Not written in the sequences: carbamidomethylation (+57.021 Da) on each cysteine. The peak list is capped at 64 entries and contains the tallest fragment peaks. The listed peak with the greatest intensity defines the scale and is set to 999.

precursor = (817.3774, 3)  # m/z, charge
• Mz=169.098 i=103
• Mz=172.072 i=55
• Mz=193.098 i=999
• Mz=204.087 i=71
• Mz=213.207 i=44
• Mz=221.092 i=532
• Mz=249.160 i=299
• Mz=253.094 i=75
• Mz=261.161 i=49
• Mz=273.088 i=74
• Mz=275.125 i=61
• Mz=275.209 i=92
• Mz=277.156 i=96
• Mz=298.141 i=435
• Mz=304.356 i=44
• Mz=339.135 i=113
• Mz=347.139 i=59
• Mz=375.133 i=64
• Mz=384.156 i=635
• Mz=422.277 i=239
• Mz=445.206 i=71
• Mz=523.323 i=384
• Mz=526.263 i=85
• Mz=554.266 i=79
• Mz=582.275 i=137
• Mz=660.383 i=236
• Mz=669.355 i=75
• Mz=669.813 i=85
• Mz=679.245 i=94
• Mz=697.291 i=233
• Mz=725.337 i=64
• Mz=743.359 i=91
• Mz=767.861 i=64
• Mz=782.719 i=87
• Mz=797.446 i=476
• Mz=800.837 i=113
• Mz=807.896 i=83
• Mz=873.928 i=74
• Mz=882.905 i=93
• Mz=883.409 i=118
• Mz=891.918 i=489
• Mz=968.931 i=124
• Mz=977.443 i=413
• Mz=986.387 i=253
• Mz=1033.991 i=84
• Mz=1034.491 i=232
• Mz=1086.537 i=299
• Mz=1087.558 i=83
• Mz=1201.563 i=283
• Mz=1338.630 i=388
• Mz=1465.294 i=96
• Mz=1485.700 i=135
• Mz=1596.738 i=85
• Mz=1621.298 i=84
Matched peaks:
169.098: internal PA
172.072: internal GN
193.098: a(2)+
221.092: b(2)+
249.160: internal YL-CO
253.094: internal HD
275.125: internal HH
275.209: y(2)+
277.156: internal YL
298.141: internal PAE
384.156: b(3)+
422.277: y(3)+
523.323: y(4)+
554.266: b(5)+
660.383: y(5)+
669.813: y(11)++
743.359: y(12)++
797.446: y(6)+
882.905: y(15)-H2O++
883.409: y(15)-NH3++
891.918: y(15)++
968.931: y(17)-NH3++
977.443: y(17)++
1033.991: y(18)++
1086.537: y(9)+
1201.563: y(10)+
1338.630: y(11)+
1485.700: y(12)+
1596.738: y(13)-H2O+
Possible peptides:
  GYYLGNPAEFHDSSDHHTFKK (0.99)
Modifications: none | Chemical formula: C111H152N30O34 | Calculated monoisotopic mass: 2449.1087 Da | Intensity explained: 75% | Bonds covered: 14 of 20 | From protein: Reticulocalbin-1 (RCN1, Q15293) | Protein positions: 146-166 | Protein's organism: Homo sapiens

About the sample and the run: Organism(s): Homo sapiens. Fragmented using HCD.